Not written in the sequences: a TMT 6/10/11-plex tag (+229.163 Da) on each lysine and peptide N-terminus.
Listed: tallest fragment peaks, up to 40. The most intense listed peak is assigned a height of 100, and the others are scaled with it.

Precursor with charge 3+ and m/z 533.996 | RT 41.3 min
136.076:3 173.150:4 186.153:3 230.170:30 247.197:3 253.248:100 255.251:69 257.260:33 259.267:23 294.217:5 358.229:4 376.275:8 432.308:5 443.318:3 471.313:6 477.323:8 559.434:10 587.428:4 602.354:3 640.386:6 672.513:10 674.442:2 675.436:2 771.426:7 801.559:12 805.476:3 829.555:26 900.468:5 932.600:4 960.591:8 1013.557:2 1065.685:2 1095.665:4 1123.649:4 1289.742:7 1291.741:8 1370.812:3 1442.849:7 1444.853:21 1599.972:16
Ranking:
1. KIEMYTK, probability 99%
PTMs: only the fixed ones
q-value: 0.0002
From protein: formate--tetrahydrofolate ligase (KIW84_066450, A0A9D4WI23)
Protein positions: 608-614
Residues whose order the peaks leave open: none
Ions assigned:
230.170 → tag ion
829.555 → b3
1599.972 → precursor
801.559 → a3
672.513 → a2
559.434 → a1
960.591 → b4
376.275 → y1
477.323 → y2
771.426 → y4
640.386 → y3
900.468 → y5
294.217 → b1^2
932.600 → a4
587.428 → b1
1095.665 → a5
1123.649 → b5
136.076 → Y immonium
1013.557 → y6

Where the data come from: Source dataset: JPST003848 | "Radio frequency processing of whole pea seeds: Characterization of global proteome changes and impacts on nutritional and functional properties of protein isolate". The biological material was derived from Lathyrus oleraceus subsp. oleraceus. Experimental condition: material: seed protein isolate. The protease used was trypsin. Instrument: Q Exactive.